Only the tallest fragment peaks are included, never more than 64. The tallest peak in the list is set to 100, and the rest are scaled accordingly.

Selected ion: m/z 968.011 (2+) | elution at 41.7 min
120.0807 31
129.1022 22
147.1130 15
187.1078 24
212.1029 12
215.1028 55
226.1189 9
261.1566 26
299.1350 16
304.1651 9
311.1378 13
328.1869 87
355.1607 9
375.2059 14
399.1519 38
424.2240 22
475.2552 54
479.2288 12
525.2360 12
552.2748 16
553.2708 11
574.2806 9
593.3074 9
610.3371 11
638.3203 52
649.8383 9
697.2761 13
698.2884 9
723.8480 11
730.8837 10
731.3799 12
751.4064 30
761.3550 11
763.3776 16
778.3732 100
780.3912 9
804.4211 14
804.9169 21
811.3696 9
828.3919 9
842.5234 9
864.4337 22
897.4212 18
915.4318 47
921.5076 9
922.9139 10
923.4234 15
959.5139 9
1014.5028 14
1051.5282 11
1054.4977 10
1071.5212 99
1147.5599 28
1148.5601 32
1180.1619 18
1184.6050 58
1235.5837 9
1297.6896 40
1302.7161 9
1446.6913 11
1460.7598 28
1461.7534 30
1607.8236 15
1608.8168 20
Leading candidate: DVIFYLIGVHPEYQNK
Probability: 0.99
Alternative assignments: none
PTMs: none | Formula: C92H135N21O25 | Theoretical neutral mass: 1933.9938 Da | Bonds covered: 12 of 15 | Protein match: GTP cyclohydrolase (Celly_2723, F0RAH7) | Stretches of unproven order: D1-V2, P11-E12, Y13-Q14
Peak assignments:
778.37: y6
1071.52: y9
328.19: b3
1184.61: y10
215.10: b2
475.26: b4
638.32: b5
915.43: y7
1297.69: y11
120.08: immonium F
1461.75: y12 isotope
751.41: b6
1460.76: y12
261.16: y2
187.11: a2
424.22: int IFY
129.10: y1-H2O
804.92: y13^2 isotope
1608.82: y13 isotope
897.42: y7-H2O
552.27: y4
1607.82: y13
147.11: y1
804.42: y13^2
1014.50: y8
311.14: int FY
731.38: y12^2 isotope
1054.50: y9-NH3
730.88: y12^2
921.51: b8
Probably co-isolated: GVFAINNELVPDADPNSPWTGNINSMK (3+, m/z 967.47): b3 304.17, b4 375.21, y4 479.23, y7 763.38, y10 1147.56

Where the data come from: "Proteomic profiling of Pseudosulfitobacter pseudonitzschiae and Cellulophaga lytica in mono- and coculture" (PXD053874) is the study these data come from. Organisms in this study: Cellulophaga lytica and Pseudosulfitobacter pseudonitzschiae. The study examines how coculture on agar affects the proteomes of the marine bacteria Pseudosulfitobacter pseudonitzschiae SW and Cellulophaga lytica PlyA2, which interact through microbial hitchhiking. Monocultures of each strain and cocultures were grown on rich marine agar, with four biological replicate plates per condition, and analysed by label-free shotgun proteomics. Recorded for this sample: material: cells from agar colonies; medium: RMAR agar (1.2% agar). Digested with trypsin. Fragmentation: HCD; instrument: Orbitrap Exploris 480.